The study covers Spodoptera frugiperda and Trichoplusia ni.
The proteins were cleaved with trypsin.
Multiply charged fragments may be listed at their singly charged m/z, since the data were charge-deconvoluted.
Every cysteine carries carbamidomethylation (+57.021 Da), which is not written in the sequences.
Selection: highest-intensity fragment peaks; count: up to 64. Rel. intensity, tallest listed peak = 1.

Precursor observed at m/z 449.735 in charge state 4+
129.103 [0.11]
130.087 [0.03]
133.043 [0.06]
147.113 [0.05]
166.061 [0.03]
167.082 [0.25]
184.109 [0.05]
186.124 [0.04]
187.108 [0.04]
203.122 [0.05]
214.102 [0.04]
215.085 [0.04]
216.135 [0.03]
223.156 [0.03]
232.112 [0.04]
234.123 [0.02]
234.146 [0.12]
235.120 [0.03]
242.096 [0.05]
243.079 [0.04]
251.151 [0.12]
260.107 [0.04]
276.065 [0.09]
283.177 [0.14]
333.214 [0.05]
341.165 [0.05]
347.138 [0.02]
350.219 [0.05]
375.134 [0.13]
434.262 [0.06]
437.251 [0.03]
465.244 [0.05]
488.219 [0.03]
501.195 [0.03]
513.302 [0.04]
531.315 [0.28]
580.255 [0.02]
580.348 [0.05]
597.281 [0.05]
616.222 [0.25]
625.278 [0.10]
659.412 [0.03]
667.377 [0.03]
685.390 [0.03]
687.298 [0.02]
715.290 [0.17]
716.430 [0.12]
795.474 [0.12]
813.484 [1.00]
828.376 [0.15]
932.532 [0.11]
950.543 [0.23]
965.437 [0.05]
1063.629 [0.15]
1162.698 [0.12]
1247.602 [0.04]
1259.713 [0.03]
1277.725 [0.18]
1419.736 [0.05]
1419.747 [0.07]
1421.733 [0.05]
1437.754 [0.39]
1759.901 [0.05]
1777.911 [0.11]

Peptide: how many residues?
Residue count: 16.

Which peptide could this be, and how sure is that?
1) QMVCDVLHPGKPTVSK - 99%

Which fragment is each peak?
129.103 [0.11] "y1-18"
130.087 [0.03] "y1-17"
133.043 [0.06] "immonium C(cam)"
147.113 [0.05] "y1"
166.061 [0.03] "unassigned"
167.082 [0.25] "unassigned"
184.109 [0.05] "unassigned"
186.124 [0.04] "int. GK"
187.108 [0.04] "int. VS"
203.122 [0.05] "unassigned"
214.102 [0.04] "unassigned"
215.085 [0.04] "unassigned"
216.135 [0.03] "y2-18"
223.156 [0.03] "int. LH-28"
232.112 [0.04] "a2"
234.123 [0.02] "unassigned"
234.146 [0.12] "y2"
235.120 [0.03] "int. HP"
242.096 [0.05] "b2-18"
243.079 [0.04] "b2-17"
251.151 [0.12] "int. LH"
260.107 [0.04] "b2"
276.065 [0.09] "int. CD"
283.177 [0.14] "int. PGK"
333.214 [0.05] "y3"
341.165 [0.05] "b3-18"
347.138 [0.02] "unassigned"
350.219 [0.05] "int. VLH"
375.134 [0.13] "int. VCD"
434.262 [0.06] "y4"
437.251 [0.03] "unassigned"
465.244 [0.05] "int. DVLH"
488.219 [0.03] "int. CDVL"
501.195 [0.03] "b4-18"
513.302 [0.04] "y5-18"
531.315 [0.28] "y5"
580.255 [0.02] "unassigned"
580.348 [0.05] "int. PGKPTV"
597.281 [0.05] "unassigned"
616.222 [0.25] "b5-18"
625.278 [0.10] "unassigned"
659.412 [0.03] "y6"
667.377 [0.03] "unassigned"
685.390 [0.03] "unassigned"
687.298 [0.02] "unassigned"
715.290 [0.17] "b6-18"
716.430 [0.12] "y7"
795.474 [0.12] "y8-18"
813.484 [1.00] "y8"
828.376 [0.15] "b7-18"
932.532 [0.11] "y9-18"
950.543 [0.23] "y9"
965.437 [0.05] "b8-18"
1063.629 [0.15] "y10"
1162.698 [0.12] "y11"
1247.602 [0.04] "b11-18"
1259.713 [0.03] "y12-18"
1277.725 [0.18] "y12"
1419.736 [0.05] "y13-18"
1419.747 [0.07] "unassigned"
1421.733 [0.05] "unassigned"
1437.754 [0.39] "y13"
1759.901 [0.05] "unassigned"
1777.911 [0.11] "unassigned"

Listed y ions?
y1, y2, y3, y4, y5, y6, y7, y8, y9, y10, y11, y12 and y13.